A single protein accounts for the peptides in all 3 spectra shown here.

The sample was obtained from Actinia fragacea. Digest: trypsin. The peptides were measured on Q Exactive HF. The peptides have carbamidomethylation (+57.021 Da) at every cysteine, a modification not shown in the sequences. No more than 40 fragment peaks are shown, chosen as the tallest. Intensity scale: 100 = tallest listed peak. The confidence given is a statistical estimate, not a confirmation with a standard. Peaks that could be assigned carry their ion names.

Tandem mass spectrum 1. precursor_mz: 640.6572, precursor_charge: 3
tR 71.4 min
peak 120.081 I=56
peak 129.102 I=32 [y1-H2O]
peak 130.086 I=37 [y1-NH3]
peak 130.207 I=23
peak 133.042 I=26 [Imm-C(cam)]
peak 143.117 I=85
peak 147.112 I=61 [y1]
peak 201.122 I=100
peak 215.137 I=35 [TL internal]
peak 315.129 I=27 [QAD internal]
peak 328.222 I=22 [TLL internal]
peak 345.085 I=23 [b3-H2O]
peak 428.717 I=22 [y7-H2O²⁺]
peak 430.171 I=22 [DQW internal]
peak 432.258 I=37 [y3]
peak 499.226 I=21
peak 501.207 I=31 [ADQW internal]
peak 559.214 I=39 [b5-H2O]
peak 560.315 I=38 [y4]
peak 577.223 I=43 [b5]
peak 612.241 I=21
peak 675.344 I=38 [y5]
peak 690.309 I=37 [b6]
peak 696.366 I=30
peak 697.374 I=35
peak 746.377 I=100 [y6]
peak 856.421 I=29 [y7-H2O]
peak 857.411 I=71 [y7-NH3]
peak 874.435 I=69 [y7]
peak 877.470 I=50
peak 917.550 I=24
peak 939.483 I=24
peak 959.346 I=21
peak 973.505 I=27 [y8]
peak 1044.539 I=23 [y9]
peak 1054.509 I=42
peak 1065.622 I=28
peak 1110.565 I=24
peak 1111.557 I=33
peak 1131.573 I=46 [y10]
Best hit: DSCTLLVSAVQADQWVK (prob. 0.99)

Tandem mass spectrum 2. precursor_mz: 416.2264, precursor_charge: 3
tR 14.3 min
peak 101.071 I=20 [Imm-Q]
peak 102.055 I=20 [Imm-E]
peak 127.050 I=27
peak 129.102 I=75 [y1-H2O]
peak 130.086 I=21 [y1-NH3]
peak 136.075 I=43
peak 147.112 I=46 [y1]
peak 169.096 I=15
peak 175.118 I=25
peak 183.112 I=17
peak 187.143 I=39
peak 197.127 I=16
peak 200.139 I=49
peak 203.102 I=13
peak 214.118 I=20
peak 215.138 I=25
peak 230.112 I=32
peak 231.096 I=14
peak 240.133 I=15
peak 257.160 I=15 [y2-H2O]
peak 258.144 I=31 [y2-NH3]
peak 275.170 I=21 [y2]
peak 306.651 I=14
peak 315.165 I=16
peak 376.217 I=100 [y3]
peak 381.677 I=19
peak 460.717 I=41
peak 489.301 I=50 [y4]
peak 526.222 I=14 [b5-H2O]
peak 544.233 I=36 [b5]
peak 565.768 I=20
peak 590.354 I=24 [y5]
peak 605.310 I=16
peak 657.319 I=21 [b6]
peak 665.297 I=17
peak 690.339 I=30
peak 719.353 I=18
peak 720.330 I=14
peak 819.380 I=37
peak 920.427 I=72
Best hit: GNDKELTITQK (prob. 0.99)

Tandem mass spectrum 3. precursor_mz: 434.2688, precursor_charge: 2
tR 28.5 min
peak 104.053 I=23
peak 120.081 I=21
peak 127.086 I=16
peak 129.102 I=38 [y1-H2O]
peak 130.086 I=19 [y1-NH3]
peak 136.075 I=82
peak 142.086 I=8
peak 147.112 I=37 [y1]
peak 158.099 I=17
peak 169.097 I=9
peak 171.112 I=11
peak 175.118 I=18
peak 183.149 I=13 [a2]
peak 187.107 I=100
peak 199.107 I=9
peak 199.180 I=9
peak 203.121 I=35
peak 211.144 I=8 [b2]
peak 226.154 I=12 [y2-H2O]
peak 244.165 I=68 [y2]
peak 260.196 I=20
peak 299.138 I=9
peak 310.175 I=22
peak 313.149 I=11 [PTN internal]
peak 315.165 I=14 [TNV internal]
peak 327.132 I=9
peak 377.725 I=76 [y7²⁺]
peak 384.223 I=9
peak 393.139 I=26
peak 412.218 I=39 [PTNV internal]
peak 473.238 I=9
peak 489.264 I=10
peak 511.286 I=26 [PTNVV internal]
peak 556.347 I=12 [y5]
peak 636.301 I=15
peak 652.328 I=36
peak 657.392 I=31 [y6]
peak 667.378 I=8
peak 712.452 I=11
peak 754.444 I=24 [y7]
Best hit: LPTNVVPK (prob. 0.99)

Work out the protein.
Aminopeptidase (LOC116307796, A0A6P8J852, Actinia tenebrosa).

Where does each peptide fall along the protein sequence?
LPTNVVPK (54-61), GNDKELTITQK (512-522), DSCTLLVSAVQADQWVK (561-577).

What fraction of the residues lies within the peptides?
4%, that is 36 of 910 residues.